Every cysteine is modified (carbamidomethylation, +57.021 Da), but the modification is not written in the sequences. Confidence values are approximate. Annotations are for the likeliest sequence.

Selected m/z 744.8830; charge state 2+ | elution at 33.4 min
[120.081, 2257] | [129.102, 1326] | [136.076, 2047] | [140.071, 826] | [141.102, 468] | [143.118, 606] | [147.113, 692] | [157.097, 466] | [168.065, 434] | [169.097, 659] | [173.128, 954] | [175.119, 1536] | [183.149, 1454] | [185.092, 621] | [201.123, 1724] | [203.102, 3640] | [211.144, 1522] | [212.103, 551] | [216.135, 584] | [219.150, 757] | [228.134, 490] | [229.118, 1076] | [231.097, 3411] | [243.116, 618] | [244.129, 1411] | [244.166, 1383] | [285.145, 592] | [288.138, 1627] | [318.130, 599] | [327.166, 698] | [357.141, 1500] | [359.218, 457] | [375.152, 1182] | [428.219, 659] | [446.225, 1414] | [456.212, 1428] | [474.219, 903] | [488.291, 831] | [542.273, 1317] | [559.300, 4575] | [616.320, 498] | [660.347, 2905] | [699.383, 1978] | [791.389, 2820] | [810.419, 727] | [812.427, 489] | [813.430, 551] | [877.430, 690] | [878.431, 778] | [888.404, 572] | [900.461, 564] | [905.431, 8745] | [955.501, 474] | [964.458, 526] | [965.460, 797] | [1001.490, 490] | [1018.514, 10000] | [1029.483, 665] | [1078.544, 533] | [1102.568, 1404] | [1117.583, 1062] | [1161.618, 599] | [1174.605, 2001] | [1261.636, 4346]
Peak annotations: {"147.11": "y1+ +K", "244.17": "y2+ +P", "488.29": "y4+ +PF", "699.38": "y6+ +PN", "955.50": "y8+ +QQ", "1102.57": "y9+ +F", "157.10": "b2+ +VG", "288.14": "b3+ +M", "1001.49": "b9+", "810.42": "y7-NH3+", "129.10": "a2+", "120.08": "immonium F"}
Best hit: VGMVFQQPNPFPK
How sure: highly likely
Next best: none
Mods: none
Elemental formula: C70H105N17O17S
Calculated monoisotopic mass: 1487.7595 Da
Share of listed intensity explained: 15%
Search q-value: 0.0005
Residues the ladder does not order: V1-G2, P8-N9, P10-F11

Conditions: Digestion protease: trypsin. Spectra were recorded on Q Exactive HF using HCD fragmentation.